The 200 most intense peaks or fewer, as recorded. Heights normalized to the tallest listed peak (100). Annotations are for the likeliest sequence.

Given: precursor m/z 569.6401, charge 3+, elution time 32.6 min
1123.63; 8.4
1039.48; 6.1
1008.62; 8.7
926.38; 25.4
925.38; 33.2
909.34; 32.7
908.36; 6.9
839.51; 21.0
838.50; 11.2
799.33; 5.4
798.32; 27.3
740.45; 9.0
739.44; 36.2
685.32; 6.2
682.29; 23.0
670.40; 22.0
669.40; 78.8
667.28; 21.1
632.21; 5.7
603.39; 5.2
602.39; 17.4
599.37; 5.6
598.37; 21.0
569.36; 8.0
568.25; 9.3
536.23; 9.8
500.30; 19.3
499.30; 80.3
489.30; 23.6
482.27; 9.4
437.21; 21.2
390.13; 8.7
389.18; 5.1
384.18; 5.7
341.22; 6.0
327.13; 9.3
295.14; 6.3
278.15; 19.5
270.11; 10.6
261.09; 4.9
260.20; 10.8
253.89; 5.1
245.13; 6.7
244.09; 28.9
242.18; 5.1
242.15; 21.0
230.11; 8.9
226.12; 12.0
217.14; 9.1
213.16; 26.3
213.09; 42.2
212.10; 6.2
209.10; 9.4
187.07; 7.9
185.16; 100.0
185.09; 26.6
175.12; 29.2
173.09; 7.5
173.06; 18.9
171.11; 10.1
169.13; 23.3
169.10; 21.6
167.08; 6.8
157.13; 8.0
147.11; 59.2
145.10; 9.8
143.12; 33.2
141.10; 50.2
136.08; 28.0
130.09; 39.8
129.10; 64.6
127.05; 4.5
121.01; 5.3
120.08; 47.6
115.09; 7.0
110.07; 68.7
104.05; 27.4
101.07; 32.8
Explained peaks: 147.11 [y1+ +K], 260.20 [y2+ +I], 489.30 [y4+ +TQ], 602.39 [y5+ +I], 739.44 [y6+ +H], 838.50 [y7+ +V], 1008.62 [y9+ +GL], 1123.63 [y10+ +D], 169.10 [b2+ +AP], 129.10 [y1-H2O+], 130.09 [y1-NH3+], 141.10 [a2+], 212.10 [int(GAT-H2O)], 230.11 [int(GAT)], 244.09 [int(DGA)], 270.11 [int(PDG)], 101.07 [imm. Q], 110.07 [imm. H], 603.39 [y5+ 13C], 740.45 [y6+ 13C]
Peptide: APDGATADGLVHITQIK
Assignment confidence: firm
Mods: none
Elemental formula: C74H123N21O25
Calculated monoisotopic mass: 1705.8999 Da
Precursor error: -0.8 ppm
Matched intensity: 32%
Measured neutral mass: 1705.898 Da
Order not shown by the fragments: A1-P2, D3-A7, G9-L10, T14-Q15

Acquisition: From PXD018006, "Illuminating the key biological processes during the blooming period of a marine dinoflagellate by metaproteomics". Sample species: Prorocentrum donghaiense. Sample conditions: material: cells (field phytoplankton); setting: coastal sea, dinoflagellate bloom area; extract: tryptic peptides, high-pH reversed-phase fraction. Protein digestion was performed with trypsin. Instrument used: Q Exactive HF. Fragmentation used: HCD.